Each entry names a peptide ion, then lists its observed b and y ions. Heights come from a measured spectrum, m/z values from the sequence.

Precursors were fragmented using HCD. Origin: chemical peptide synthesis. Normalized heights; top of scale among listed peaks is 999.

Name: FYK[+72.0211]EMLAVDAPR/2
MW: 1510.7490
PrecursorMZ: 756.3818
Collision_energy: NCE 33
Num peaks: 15
175.119 257 y1
272.172 141 y2
311.139 115 b2
343.209 561 y3
458.236 180 y4
511.255 424 b3
557.304 210 y5
601.316 24 y10++
628.341 504 y6
640.298 100 b4
741.425 512 y7
872.466 737 y8
1001.508 999 y9
1201.625 564 y10
1364.688 23 y11

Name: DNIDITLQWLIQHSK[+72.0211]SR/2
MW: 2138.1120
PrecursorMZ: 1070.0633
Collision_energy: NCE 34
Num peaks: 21
175.119 457 y1
230.077 999 b2
262.151 55 y2
343.161 401 b3
458.188 665 b4
462.267 113 y3
549.299 294 y4
571.272 196 b5
672.320 174 b6
686.358 600 y5
784.931 106 y12++
814.417 552 y6
927.501 687 y7
1040.585 662 y8
1099.542 97 b9
1226.664 981 y9
1354.723 651 y10
1467.807 349 y11
1568.854 533 y12
1681.938 80 y13
1796.965 103 y14

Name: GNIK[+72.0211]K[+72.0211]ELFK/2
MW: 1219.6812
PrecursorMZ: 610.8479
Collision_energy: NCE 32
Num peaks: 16
147.113 610 y1
172.072 984 b2
285.156 241 b3
294.181 428 y2
368.716 44 y5++
407.265 250 y3
468.774 115 y6++
485.272 69 b4
525.316 288 y7++
536.308 293 y4
582.337 40 y8++
685.388 25 b5
736.424 999 y5
814.430 37 b6
936.540 862 y6
1049.624 217 y7

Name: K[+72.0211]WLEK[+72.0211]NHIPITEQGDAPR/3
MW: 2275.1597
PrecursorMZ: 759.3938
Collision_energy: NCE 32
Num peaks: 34
175.119 216 y1
258.132 72 y5++
315.168 35 b4++
322.162 6 y6++
343.209 270 y3
387.203 325 b2
437.207 21 y8++
500.287 181 b3
515.257 83 y5
540.777 278 b7++
542.275 136 y10++
597.319 53 b8++
598.817 21 y11++
629.329 57 b4
643.316 216 y6
645.846 33 b9++
702.388 38 b10++
724.368 14 y13++
772.358 41 y7
824.426 85 y14++
873.406 167 y8
888.947 64 y15++
909.973 9 b14++
943.488 53 b6
945.489 314 y16++
986.490 55 y9
1038.529 93 y17++
1051.531 5 b17++
1080.547 45 b7
1083.543 999 y10
1193.631 77 b8
1196.627 66 y11
1333.686 7 y12
1447.729 5 y13

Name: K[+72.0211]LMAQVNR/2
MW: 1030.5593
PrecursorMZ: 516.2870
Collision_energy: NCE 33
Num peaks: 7
175.119 218 y1
314.207 18 b2
429.231 47 b7++
445.248 40 b3
516.285 999 b4
516.289 999 y4
743.412 16 b6

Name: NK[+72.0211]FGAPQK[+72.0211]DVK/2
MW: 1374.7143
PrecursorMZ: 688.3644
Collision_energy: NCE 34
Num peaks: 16
147.113 127 y1
246.181 88 y2
315.166 999 b2
361.208 54 y3
393.721 26 y6++
429.240 28 y7++
462.235 196 b3
519.256 40 b4
531.285 12 y9++
561.324 145 y4
590.293 41 b5
689.383 49 y5
786.436 928 y6
857.473 163 y7
914.494 705 y8
1061.563 923 y9

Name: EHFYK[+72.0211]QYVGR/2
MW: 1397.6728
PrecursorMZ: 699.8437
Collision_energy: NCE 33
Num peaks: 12
175.119 234 y1
232.140 169 y2
267.109 586 b2
331.209 104 y3
414.177 303 b3
494.272 113 y4
622.331 175 y5
635.322 163 y9++
777.357 67 b5
822.447 388 y6
985.510 539 y7
1132.579 999 y8

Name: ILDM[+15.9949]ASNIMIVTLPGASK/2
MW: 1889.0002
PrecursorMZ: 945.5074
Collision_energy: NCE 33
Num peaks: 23
147.113 65 y1
227.175 79 b2
234.145 71 y2
305.182 35 y3
342.202 107 b3
362.203 44 y4
459.256 999 y5
489.238 42 b4
560.275 38 b5
572.340 149 y6
673.388 162 y7
761.350 49 b7
772.456 140 y8
874.434 76 b8
885.540 138 y9
888.965 26 y17++
1005.474 53 b9
1016.581 204 y10
1118.558 27 b10
1129.665 49 y11
1243.708 67 y12
1330.740 72 y13
1401.777 42 y14

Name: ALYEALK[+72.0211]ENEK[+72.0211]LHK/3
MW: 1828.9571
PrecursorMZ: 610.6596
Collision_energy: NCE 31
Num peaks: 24
147.113 956 y1
185.128 953 b2
284.172 908 y2
363.711 35 y5++
397.256 246 y3
477.234 375 b4
485.254 32 y7++
548.271 119 b5
585.312 949 y8++
597.372 244 y4
617.304 247 b10++
641.854 244 y9++
661.356 9 b6
677.372 997 y10++
717.362 175 b11++
741.894 257 y11++
823.425 999 y12++
840.457 442 y6
879.967 34 y13++
969.500 998 y7
1169.616 448 y8
1233.600 16 b10
1282.700 153 y9
1353.737 119 y10

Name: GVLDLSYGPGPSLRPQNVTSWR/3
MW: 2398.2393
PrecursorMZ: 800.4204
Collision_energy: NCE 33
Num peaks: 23
157.097 109 b2
175.119 120 y1
270.181 43 b3
385.208 113 b4
498.292 24 b5
572.305 22 y9++
585.324 19 b6
628.847 14 y10++
648.346 24 y5
720.889 75 y12++
748.388 18 b7
749.400 43 y13++
762.389 18 y6
797.926 626 y14++
826.437 967 y15++
907.968 556 y16++
951.484 999 y17++
976.515 12 b19++
987.501 90 y8
1008.026 296 y18++
1056.536 30 b11
1065.540 416 y19++
1122.082 119 y20++